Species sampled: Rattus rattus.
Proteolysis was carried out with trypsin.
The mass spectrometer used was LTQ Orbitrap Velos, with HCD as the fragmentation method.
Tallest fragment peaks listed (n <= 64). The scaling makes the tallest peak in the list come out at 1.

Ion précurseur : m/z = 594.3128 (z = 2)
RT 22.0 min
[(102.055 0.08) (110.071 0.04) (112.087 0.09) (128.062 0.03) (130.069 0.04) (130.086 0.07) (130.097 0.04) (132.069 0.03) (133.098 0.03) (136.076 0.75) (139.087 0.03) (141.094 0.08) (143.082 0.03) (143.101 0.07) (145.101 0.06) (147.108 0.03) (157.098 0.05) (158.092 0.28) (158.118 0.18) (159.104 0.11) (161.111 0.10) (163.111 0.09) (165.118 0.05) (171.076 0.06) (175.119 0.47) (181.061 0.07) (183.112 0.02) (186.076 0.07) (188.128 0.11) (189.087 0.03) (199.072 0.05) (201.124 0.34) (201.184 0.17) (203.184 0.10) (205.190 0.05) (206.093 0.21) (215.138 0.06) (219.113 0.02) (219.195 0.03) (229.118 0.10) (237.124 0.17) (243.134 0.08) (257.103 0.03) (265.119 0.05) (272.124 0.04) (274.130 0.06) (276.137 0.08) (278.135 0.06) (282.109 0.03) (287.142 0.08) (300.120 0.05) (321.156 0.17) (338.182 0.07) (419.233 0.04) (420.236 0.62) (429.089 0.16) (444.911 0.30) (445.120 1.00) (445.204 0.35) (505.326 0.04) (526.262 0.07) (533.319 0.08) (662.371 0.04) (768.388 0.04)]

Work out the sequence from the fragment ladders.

The neutral mass is 1186.611 Da for the 2+ precursor at m/z 594.3128.

y series, read from the C-terminus, starting from water plus a proton (19.018):
y1 175.119: +156.101 = R
y2 338.182: +163.063 = Y
y4 526.262: +188.080 = a gap that may be G + M, or S + T (this step gives no order)
y6 768.388: +242.126 = a gap that may be E + L/I (this step gives no order)
MH+ minus the last y ion: 419.23 = D with the terminal +304.21

b ions: N-terminus first, starting mass one proton (1.007):
b1 420.236: +419.229 = D with the terminal +304.21
b2 533.319: +113.083 = L/I
b3 662.371: +129.052 = E

Result: (itraq8)-DLE(188.080 Da)YR, incomplete where a mass is shown. L is written for L/I.

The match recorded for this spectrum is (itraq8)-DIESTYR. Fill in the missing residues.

- ST: calculated 188.080, observed 188.080
Whole peptide: calculated 1186.614 Da, measured 1186.611.

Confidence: confident, 99%
Marked peaks:
175.12	y1
338.18	y2
526.26	y4
768.39	y6
420.24	b1
533.32	b2
662.37	b3
158.09	y1-NH3
321.16	y2-NH3
505.33	a2
102.06	immonium E
112.09	immonium R-NH3
136.08	immonium Y